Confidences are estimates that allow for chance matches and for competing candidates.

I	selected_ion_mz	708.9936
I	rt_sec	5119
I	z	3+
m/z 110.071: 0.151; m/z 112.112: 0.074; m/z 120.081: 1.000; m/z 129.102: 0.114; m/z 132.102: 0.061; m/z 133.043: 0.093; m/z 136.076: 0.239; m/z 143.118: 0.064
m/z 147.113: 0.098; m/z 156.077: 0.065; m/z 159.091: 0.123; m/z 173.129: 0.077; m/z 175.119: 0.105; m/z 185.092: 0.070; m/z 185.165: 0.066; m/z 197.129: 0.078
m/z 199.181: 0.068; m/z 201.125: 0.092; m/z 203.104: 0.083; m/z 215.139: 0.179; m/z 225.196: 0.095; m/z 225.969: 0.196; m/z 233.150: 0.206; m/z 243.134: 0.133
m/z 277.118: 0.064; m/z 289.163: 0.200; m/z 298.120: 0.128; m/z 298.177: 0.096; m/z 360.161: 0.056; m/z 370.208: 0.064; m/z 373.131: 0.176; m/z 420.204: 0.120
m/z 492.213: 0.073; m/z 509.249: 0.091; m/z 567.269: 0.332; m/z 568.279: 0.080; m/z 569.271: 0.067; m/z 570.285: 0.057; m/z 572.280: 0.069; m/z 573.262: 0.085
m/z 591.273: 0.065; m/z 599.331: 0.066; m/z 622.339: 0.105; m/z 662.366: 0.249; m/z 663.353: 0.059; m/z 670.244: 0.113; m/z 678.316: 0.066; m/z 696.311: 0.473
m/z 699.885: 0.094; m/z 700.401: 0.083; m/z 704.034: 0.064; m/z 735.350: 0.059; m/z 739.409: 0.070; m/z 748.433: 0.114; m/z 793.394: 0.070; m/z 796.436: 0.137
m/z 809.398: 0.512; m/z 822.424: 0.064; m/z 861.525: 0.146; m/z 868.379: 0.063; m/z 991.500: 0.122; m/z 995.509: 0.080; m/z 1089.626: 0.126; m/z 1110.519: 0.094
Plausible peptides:
#1 GGFETVGGYFDSVLEFMGGR, probability 99%
Modifications: none | Elemental formula: C96H137N23O30S | Calculated mass: 2123.9622 Da | Precursor error: -1.5 ppm | Cleavages seen: 11 of 19 | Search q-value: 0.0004 | Measured neutral mass: 2123.959 Da | Order taken from the database: G1-T5, G7-Y9, S12-V13
Matched peaks: 120.081 (F immonium), 809.398 (y7), 696.311 (y6), 567.269 (y5), 136.076 (Y immonium), 289.163 (y3), 215.139 (int. LE-CO), 243.134 (int. LE), 420.204 (y4), 175.119 (y1), 1110.519 (y10), 201.125 (int. TV), 573.262 (b6-H2O), 995.509 (y9), 173.129 (int. TV-CO), 492.213 (b5), 678.316 (y6-H2O), 591.273 (b6), 277.118 (int. FE), 868.379 (b9)

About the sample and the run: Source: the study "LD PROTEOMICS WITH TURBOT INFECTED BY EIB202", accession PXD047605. Organism(s): Scophthalmus maximus. Sample conditions: material: liver lipid droplets; time: 48 hours post-injection; treatment: PBS injection (control). Digestion protease: trypsin. Acquisition details: instrument Q Exactive HF, fragmentation HCD.